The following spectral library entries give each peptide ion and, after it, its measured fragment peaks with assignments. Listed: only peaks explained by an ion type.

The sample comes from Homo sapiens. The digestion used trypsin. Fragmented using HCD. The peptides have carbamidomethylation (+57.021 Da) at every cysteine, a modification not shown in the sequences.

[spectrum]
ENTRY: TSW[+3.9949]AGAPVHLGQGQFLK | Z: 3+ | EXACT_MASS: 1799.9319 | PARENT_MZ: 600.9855
101.072|226 = imm(Q)
110.072|308 = imm(H)
120.081|536 = imm(F)
129.103|317 = y1-H2O
130.087|177 = y1-NH3
147.113|443 = y1
161.092|659 = a2
171.076|91 = b2-H2O
189.087|574 = b2
226.119|110 = GAP internal
260.198|157 = y2
276.135|269 = QF internal
278.114|143 = SW[+3.9949] internal
334.186|115 = PVH internal
379.161|160 = b3
407.265|112 = y3
514.291|590 = y9++
612.350|891 = y11++
647.867|139 = y12++
676.379|654 = y13++
703.383|103 = y6-NH3
711.898|999 = y14++
777.424|578 = y7
798.420|121 = y15-NH3++
806.927|117 = y15++
890.514|413 = y8
1027.574|347 = y9
1223.688|260 = y11
Conf.: 0.90

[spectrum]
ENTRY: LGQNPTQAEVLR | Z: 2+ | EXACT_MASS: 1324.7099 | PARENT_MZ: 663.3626
101.072|229 = imm(Q)
171.113|92 = b2
175.119|142 = y1
288.203|66 = y2
299.171|157 = b3
300.129|75 = GQN internal
385.219|42 = a4
387.272|81 = y3
396.189|63 = b4-NH3
413.217|108 = b4
457.258|154 = y8++
505.271|50 = y9-H2O++
514.281|56 = y9++
516.318|76 = y4
569.308|68 = y10-H2O++
587.352|196 = y5
594.292|49 = b6-NH3
715.413|116 = y6
816.460|129 = y7
895.499|48 = y8-H2O
896.491|44 = y8-NH3
913.512|999 = y8
1027.554|307 = y9
Conf.: 0.99

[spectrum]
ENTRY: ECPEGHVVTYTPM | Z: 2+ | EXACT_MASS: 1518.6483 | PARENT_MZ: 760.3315
110.072|49 = imm(H)
136.076|78 = imm(Y)
199.109|37 = TP internal
247.111|999 = y2
290.081|47 = b2
348.158|129 = y3
619.321|42 = PEGHVV internal
710.254|32 = b6
791.312|37 = b7-H2O
809.328|88 = b7
908.393|70 = b8
991.430|45 = b9-H2O
1009.439|41 = b9
1154.500|53 = b10-H2O
1172.504|64 = b10
1255.541|124 = b11-H2O
1273.550|81 = b11
Conf.: 0.99

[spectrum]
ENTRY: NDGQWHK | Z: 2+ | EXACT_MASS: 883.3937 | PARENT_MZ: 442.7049
101.072|117 = imm(Q)
101.108|93 = imm(K)
110.072|640 = imm(H)
129.103|999 = y1-H2O
130.087|470 = y1-NH3
147.113|997 = y1
159.092|134 = imm(W)
202.083|309 = a2
213.051|111 = b2-NH3
230.078|333 = b2
266.162|191 = y2-H2O
284.172|410 = y2
328.170|289 = y5++
434.188|222 = parent-NH3++
470.252|287 = y3
509.226|109 = GQWH internal
581.286|87 = y4-NH3
655.332|684 = y5
770.364|398 = y6
Conf.: 0.98